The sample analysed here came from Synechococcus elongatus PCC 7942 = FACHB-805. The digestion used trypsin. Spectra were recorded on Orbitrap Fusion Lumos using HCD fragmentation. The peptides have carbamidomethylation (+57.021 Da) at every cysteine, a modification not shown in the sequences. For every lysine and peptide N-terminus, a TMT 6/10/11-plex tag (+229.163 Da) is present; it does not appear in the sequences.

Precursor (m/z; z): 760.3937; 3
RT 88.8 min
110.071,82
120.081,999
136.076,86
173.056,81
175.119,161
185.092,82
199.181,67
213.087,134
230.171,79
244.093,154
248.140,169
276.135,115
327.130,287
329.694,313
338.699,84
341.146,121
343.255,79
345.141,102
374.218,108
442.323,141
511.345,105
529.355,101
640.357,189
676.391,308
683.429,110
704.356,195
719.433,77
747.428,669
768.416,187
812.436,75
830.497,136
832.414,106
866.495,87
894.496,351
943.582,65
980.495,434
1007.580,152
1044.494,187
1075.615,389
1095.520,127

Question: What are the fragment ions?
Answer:
  175.119 y1
  704.356 y5
  832.414 y6
  1044.494 y8
  343.255 b1
  442.323 b2
  529.355 b3
  676.391 b4
  747.428 b5
  894.496 b6
  1007.580 b7
  640.357 y5-CH4SO
  768.416 y6-CH4SO
  980.495 y8-CH4SO
  1095.520 y9-CH4SO
  511.345 b3-H2O
  683.429 b5-CH4SO
  830.497 b6-CH4SO
  943.582 b7-CH4SO
  719.433 a5
  866.495 a6
  185.092 int(DP-CO)
  213.087 int(DP)
  244.093 int(DQ)
  341.146 int(PDQ)
  120.081 imm(F)
  230.171 tag ion

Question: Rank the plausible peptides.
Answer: LVSM[Oxidation]AFLIDPDQPVM[Oxidation]WR, 98%

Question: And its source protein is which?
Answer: Iron-sulfur cluster carrier protein (Synpcc7942_1105, Q31P84), residues 174 to 190.

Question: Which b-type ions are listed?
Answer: b1, b2, b3, b4, b5, b6 and b7.